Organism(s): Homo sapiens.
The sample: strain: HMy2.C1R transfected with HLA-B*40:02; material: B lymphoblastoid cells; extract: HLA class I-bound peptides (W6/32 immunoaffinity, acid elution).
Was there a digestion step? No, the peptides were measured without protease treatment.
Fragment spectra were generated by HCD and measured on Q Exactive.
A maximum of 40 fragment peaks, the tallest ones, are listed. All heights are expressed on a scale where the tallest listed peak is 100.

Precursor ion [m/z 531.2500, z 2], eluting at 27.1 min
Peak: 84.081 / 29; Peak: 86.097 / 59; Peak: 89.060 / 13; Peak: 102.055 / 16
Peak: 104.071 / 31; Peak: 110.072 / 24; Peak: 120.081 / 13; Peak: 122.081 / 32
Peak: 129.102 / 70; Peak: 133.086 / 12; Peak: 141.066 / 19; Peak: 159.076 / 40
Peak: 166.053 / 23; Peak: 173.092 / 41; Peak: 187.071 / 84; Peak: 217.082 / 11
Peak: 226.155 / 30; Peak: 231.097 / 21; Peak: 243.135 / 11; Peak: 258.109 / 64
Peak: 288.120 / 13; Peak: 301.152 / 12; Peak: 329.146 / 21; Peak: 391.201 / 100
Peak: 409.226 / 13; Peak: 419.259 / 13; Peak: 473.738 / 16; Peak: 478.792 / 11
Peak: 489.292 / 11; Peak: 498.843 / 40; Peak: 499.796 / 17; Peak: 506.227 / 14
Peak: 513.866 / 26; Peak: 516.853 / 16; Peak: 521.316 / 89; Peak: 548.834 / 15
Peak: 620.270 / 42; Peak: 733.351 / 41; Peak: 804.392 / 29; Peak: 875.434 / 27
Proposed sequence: GEAALNDPKM(+15.99) - 99%
Molecular formula: C43H72N12O17S; Matched intensity: 52%; Bonds covered: 7 of 9; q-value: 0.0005; Protein's organism: Homo sapiens; Measured neutral mass: 1060.485 Da; Residues whose order the peaks leave open: G1-E2, P8-K9
Assignments: 166.05 y(1) +M(+15.99); 391.20 y(3) +PK; 506.23 y(4) +D; 620.27 y(5) +N; 733.35 y(6) +L; 804.39 y(7) +A; 875.43 y(8) +A; 187.07 b(2) +GE; 258.11 b(3) +A; 329.15 b(4) +A; 159.08 a(2); 301.15 a(4); 226.16 internal PK; 84.08 imm(K-NH3); 86.10 imm(L/I); 102.06 imm(E)